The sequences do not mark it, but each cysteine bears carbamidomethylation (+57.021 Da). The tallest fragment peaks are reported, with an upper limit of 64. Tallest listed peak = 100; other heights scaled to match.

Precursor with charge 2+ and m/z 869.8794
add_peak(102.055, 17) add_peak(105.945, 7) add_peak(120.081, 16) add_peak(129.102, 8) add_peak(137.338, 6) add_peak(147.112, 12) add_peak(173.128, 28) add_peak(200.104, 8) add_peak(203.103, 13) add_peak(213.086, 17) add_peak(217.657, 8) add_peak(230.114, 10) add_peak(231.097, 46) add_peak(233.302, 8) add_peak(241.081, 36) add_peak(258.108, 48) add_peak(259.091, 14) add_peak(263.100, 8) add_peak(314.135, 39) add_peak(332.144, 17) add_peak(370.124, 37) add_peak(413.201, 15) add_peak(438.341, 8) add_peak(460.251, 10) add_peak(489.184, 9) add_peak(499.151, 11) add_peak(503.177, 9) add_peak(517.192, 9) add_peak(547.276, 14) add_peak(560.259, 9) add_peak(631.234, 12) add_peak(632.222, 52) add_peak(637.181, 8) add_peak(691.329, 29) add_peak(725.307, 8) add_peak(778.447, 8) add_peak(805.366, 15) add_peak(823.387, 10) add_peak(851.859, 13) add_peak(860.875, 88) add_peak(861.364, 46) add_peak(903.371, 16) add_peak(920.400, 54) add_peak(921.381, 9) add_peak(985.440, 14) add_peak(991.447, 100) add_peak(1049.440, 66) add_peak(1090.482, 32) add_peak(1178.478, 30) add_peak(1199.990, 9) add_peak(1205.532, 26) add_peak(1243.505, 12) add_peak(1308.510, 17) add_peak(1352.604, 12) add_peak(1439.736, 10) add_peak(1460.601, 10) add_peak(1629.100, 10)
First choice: QEEFDVAN[Deamidated]NGSSQANK (60%); else QEEFDVANN[Deamidated]GSSQANK (35%)
Protein's organism: Homo sapiens
Precursor neutral mass: 1737.744 Da
Interpreted peaks, assuming the first: 147.112: y1+, 460.251: y4+, 547.276: y5+, 691.329: y7+, 805.366: y8+, 920.400: y9+, 991.447: y10+, 1205.532: y12+, 1352.604: y13+, 258.108: b2+, 129.102: y1-H2O+, 903.371: y9-NH3+, 241.081: b2-NH3+, 370.124: b3-NH3+, 517.192: b4-NH3+, 631.234: b5-H2O+, 632.222: b5-NH3+, 1460.601: b14-H2O+, 230.114: a2+, 860.875: p-H2O++, 861.364: p-NH3++, 200.104: int. QA, 231.097: int. EE-CO, 259.091: int. EE, 263.100: int. FD, 102.055: immonium E, 120.081: immonium F

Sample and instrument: The sample is from Homo sapiens. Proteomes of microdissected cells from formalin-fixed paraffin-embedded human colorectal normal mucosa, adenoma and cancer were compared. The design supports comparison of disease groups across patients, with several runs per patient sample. The peptides result from digestion with trypsin. The technique used to fragment the peptides was HCD.